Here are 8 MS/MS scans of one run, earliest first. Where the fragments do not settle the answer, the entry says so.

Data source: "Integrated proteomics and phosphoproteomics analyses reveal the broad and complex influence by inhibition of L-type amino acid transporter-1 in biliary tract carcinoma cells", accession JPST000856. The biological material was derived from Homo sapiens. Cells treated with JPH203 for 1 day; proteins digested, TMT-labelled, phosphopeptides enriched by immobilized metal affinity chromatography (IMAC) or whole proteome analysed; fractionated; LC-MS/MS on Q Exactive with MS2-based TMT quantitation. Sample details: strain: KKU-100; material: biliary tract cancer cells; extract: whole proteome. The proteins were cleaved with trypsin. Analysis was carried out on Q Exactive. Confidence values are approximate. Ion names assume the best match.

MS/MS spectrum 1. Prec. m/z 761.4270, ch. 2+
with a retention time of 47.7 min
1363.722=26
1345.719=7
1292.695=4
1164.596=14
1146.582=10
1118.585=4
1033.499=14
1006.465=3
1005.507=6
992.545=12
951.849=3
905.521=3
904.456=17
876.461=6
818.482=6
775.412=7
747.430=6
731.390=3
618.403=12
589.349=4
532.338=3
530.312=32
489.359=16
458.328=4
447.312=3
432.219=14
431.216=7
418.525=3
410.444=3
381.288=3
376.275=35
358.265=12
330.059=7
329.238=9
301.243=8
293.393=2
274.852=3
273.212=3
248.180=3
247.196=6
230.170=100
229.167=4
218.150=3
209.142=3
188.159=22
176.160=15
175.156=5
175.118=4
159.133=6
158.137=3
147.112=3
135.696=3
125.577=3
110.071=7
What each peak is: 376.275 [y1 +K(tmt)]; 489.359 [y2 +L]; 618.403 [y3 +E]; 818.482 [y5 +AE]; 905.521 [y6 +S]; 992.545 [y7 +S]; 1164.596 [y9 +GD]; 358.265 [b1 +(tmt)-K]; 530.312 [b3 +GD]; 775.412 [b6 +SSA]; 904.456 [b7 +E]; 1033.499 [b8 +E]; 1146.582 [b9 +L]; 876.461 [a7]; 1005.507 [a8]; 1118.585 [a9]; 230.170 [cleaved tag]
Best candidate: (tmt)-KGDSSAEELK(tmt)
How sure: likely
Competing matches: K(tmt)GDSSAEELK(tmt) [long shot]
Too few site-determining ions to place the modification firmly.

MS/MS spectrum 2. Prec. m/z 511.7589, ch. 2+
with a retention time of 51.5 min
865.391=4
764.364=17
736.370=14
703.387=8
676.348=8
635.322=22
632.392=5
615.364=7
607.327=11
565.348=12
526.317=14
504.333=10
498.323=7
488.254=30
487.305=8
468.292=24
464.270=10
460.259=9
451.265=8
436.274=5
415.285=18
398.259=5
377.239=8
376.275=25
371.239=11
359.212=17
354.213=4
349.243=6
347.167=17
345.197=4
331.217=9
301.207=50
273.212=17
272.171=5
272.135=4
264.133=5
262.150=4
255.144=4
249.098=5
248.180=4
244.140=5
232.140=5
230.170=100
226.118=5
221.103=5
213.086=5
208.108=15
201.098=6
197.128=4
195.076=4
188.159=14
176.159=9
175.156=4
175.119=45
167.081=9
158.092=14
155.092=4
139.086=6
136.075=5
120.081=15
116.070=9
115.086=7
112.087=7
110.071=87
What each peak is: 175.119 [y1 +R]; 347.167 [y3 +GN(deam)]; 377.239 [b1 +(tmt)-F]; 464.270 [b2 +S]; 676.348 [b4 +PD]; 158.092 [y1-NH3]; 272.135 [y2-H2O]; 349.243 [a1]; 436.274 [a2]; 112.087 [Imm-R-NH3]; 120.081 [Imm-F]; 230.170 [cleaved tag]
Best candidate: (tmt)-FSPDGN(deam)R
How sure: very likely

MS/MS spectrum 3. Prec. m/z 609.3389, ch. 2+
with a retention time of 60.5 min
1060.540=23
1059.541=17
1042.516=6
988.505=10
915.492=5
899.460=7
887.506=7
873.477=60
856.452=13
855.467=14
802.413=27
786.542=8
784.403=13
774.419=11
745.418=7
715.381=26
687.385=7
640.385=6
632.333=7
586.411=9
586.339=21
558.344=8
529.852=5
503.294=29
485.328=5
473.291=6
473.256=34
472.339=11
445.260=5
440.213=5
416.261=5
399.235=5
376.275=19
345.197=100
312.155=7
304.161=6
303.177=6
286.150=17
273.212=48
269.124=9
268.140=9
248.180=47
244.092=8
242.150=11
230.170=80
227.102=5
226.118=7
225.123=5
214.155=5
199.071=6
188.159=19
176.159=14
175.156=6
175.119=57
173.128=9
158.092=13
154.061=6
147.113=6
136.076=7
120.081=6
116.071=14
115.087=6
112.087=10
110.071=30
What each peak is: 175.119 [y1 +R]; 303.177 [y2 +Q]; 416.261 [y3 +L]; 503.294 [y4 +S]; 632.333 [y5 +E]; 745.418 [y6 +L]; 873.477 [y7 +Q]; 345.197 [b1 +(tmt)-N(deam)]; 473.256 [b2 +Q]; 586.339 [b3 +L]; 715.381 [b4 +E]; 802.413 [b5 +S]; 915.492 [b6 +L]; 158.092 [y1-NH3]; 286.150 [y2-NH3]; 399.235 [y3-NH3]; 855.467 [y7-H2O]; 856.452 [y7-NH3]; 784.403 [b5-H2O]; 445.260 [a2]; 558.344 [a3]; 687.385 [a4]; 774.419 [a5]; 887.506 [a6]; 214.155 [internal-QL-CO]; 242.150 [internal-QL]; 112.087 [Imm-R-NH3]; 230.170 [cleaved tag]
Best candidate: (tmt)-N(deam)QLESLQR
How sure: near certain

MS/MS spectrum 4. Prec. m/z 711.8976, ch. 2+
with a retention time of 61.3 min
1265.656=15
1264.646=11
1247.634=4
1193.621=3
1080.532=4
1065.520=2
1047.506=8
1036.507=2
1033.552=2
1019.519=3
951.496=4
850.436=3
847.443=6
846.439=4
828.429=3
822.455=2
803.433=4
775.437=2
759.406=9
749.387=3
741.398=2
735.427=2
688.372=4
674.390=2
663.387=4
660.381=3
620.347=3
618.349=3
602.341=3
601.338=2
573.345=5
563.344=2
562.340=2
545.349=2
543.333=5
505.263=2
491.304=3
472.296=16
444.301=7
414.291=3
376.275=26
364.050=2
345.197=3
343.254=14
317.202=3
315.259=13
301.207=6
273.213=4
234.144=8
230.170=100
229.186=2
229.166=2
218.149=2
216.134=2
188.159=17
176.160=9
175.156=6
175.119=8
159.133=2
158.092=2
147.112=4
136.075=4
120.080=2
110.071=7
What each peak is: 376.275 [y1 +K(tmt)]; 562.340 [y3 +GE]; 663.387 [y4 +T]; 343.254 [b1 +(tmt)-L]; 472.296 [b2 +E]; 601.338 [b3 +E]; 688.372 [b4 +S]; 759.406 [b5 +A]; 741.398 [b5-H2O]; 315.259 [a1]; 444.301 [a2]; 573.345 [a3]; 660.381 [a4]; 230.170 [cleaved tag]; 563.344 [y3 iso1]; 602.341 [b3 iso1]
Best candidate: (tmt)-LEESATGEK(tmt) as its M+1 isotope
How sure: near certain

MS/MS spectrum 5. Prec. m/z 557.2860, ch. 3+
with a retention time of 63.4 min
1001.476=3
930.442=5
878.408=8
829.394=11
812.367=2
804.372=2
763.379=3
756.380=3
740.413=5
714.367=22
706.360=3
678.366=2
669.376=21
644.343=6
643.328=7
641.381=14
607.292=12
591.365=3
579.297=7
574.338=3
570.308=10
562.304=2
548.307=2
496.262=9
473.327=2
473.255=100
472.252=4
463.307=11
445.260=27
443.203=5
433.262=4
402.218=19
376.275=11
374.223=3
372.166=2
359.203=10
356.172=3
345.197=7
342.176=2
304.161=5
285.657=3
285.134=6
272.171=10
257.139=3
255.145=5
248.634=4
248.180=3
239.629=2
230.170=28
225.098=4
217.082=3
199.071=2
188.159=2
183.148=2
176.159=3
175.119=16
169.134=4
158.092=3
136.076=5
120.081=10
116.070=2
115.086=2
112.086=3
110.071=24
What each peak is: 175.119 [y1 +R]; 272.171 [y2 +P]; 359.203 [y3 +S]; 496.262 [y4 +H]; 248.634 [y4 2+]; 643.328 [y5 +F]; 714.367 [y6 +A]; 829.394 [y7 +N(deam)]; 930.442 [y8 +T]; 1001.476 [y9 +A]; 345.197 [b1 +(tmt)-D]; 402.218 [b2 +G]; 473.255 [b3 +A]; 570.308 [b4 +P]; 669.376 [b5 +V]; 740.413 [b6 +A]; 158.092 [y1-NH3]; 255.145 [y2-NH3]; 342.176 [y3-NH3]; 239.629 [y4-H2O 2+]; 812.367 [y7-NH3]; 374.223 [a2]; 445.260 [a3]; 641.381 [a5]; 199.071 [internal-TN(deam)-H2O]; 217.082 [internal-TN(deam)]; 225.098 [internal-HS]; 257.139 [internal-FH-CO]; 285.134 [internal-FH]; 356.172 [internal-AFH]; 372.166 [internal-FHS]; 443.203 [internal-AFHS]; 110.071 [Imm-H]; 112.086 [Imm-R-NH3]; 120.081 [Imm-F]; 230.170 [cleaved tag]
Best candidate: (tmt)-DGAPVATN(deam)AFHSPR
How sure: near certain

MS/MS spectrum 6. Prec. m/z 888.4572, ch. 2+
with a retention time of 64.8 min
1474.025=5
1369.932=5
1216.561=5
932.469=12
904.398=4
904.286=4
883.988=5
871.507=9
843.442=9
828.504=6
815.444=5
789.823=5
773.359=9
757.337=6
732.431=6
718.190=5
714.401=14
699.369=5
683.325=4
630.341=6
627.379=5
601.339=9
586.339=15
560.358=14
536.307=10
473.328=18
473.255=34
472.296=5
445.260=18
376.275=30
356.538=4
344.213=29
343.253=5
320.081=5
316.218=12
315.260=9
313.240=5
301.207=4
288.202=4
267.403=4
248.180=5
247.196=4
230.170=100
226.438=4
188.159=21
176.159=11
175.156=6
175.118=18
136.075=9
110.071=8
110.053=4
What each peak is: 376.275 [y1 +K(tmt)]; 473.328 [y2 +P]; 560.358 [y3 +S]; 932.469 [y6 +PC(cam)D]; 344.213 [b1 +(tmt)-N]; 473.255 [b2 +E]; 586.339 [b3 +L]; 714.401 [b4 +Q]; 843.442 [b5 +E]; 316.218 [a1]; 445.260 [a2]; 815.444 [a5]; 230.170 [cleaved tag]
Best candidate: (tmt)-NELQEPC(cam)DSPK(tmt) as its M+1 isotope
How sure: near certain

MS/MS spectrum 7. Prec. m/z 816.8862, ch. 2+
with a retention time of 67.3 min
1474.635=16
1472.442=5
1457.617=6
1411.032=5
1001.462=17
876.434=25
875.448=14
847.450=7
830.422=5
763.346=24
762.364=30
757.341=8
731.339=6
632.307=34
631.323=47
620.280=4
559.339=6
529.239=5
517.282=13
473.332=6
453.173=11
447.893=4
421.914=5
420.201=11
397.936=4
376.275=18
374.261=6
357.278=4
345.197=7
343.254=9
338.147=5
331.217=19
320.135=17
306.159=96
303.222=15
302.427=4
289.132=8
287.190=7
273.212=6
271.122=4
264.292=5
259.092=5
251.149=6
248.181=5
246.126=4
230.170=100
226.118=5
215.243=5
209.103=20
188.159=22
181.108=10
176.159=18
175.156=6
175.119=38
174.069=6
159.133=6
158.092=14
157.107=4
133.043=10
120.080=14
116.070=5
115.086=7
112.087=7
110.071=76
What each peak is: 175.119 [y1 +R]; 306.159 [y2 +M]; 420.201 [y3 +N]; 620.280 [y5 +AE]; 757.341 [y6 +H]; 1001.462 [y8 +MI]; 331.217 [b1 +(tmt)-T]; 517.282 [b3 +AN(deam)]; 632.307 [b4 +D]; 763.346 [b5 +M]; 876.434 [b6 +I]; 157.107 [y1-H2O]; 158.092 [y1-NH3]; 289.132 [y2-NH3]; 303.222 [a1]; 374.261 [a2]; 181.108 [internal-HA-CO]; 209.103 [internal-HA]; 251.149 [internal-IH]; 320.135 [internal-HAE-H2O]; 338.147 [internal-HAE]; 110.071 [Imm-H]; 112.087 [Imm-R-NH3]; 230.170 [cleaved tag]
Best candidate: (tmt)-TAN(deam)DMIHAENMR
How sure: very likely

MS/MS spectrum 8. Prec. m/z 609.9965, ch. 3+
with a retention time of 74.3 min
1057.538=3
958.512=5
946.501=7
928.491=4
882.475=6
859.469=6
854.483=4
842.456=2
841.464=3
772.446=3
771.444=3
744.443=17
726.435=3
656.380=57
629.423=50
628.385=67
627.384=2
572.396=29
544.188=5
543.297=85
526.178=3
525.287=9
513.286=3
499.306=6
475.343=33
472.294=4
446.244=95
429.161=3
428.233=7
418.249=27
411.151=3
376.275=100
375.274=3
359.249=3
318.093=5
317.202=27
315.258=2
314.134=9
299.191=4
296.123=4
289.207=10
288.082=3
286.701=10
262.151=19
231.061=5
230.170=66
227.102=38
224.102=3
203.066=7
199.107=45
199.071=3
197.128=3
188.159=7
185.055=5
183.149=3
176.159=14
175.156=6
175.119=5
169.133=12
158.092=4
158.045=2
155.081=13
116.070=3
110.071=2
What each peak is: 376.275 [y1 +K(tmt)]; 475.343 [y2 +V]; 572.396 [y3 +P]; 286.701 [y3 2+]; 629.423 [y4 +G]; 744.443 [y5 +D]; 859.469 [y6 +N(deam)]; 946.501 [y7 +S]; 317.202 [b1 +(tmt)-S]; 446.244 [b2 +E]; 543.297 [b3 +P]; 656.380 [b4 +I]; 882.475 [b6 +PE]; 359.249 [y1-NH3]; 726.435 [y5-H2O]; 841.464 [y6-H2O]; 928.491 [y7-H2O]; 1057.538 [y8-H2O]; 428.233 [b2-H2O]; 525.287 [b3-H2O]; 289.207 [a1]; 418.249 [a2]; 628.385 [a4]; 854.483 [a6]; 155.081 [internal-GP]; 169.133 [internal-PV-CO]; 185.055 [internal-SN(deam)-H2O]; 197.128 [internal-PV]; 199.107 [internal-EP-CO]; 203.066 [internal-SN(deam)]; 227.102 [internal-EP]; 231.061 [internal-N(deam)D]; 288.082 [internal-N(deam)DG]; 296.123 [internal-PES-H2O]; 314.134 [internal-PES]; 318.093 [internal-SN(deam)D]; 429.161 [internal-PESN(deam)]; 544.188 [internal-PESN(deam)D]; 230.170 [cleaved tag]
Best candidate: (tmt)-SEPIPESN(deam)DGPVK(tmt)
How sure: near certain